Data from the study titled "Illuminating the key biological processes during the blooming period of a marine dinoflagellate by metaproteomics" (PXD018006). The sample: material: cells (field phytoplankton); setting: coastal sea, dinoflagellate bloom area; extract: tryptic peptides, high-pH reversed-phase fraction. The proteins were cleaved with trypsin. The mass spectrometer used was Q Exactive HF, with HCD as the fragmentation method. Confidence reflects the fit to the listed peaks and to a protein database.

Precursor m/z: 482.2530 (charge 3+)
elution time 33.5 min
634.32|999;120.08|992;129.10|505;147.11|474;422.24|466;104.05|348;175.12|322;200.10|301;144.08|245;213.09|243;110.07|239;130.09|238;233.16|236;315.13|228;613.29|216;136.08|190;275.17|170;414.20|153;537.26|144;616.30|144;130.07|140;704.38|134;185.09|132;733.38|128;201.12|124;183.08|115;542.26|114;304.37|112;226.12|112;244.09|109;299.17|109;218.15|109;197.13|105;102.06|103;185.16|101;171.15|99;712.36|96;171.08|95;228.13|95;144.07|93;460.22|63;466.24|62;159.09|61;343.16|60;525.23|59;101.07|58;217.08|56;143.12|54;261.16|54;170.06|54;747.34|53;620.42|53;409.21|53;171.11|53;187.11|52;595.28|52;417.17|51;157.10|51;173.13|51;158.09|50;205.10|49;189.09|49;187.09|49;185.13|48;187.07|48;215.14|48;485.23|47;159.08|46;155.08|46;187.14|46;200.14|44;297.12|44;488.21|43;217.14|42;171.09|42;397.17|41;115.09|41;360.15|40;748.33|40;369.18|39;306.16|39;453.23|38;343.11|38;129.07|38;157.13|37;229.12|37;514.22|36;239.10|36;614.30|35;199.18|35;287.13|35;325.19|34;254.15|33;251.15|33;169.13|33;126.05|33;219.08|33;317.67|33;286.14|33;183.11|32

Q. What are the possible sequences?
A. AQVDAGAVVPDFGAK
Confidence: 0.99

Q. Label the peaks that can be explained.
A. [(147.11, "y1"), (218.15, "y2"), (275.17, "y3"), (422.24, "y4"), (537.26, "y5"), (634.32, "y6"), (317.67, "y6 2+"), (733.38, "y7"), (200.10, "b2"), (299.17, "b3"), (414.20, "b4"), (485.23, "b5"), (542.26, "b6"), (613.29, "b7"), (712.36, "b8"), (129.10, "y1-H2O"), (130.09, "y1-NH3"), (200.14, "y2-H2O"), (201.12, "y2-NH3"), (183.08, "b2-NH3"), (397.17, "b4-NH3"), (525.23, "b6-NH3"), (595.28, "b7-H2O"), (129.07, "int AG"), (143.12, "int AV-CO"), (159.08, "int DA-CO"), (169.13, "int VP-CO"), (171.11, "int AV"), (185.09, "int PD-CO"), (187.07, "int DA"), (197.13, "int VP"), (205.10, "int FG"), (213.09, "int PD"), (228.13, "int QV"), (244.09, "int DAG"), (286.14, "int VDA"), (315.13, "int DAGA"), (343.16, "int QVD"), (360.15, "int PDF"), (417.17, "int PDFG"), (488.21, "int PDFGA"), (101.07, "Imm-Q"), (120.08, "Imm-F")]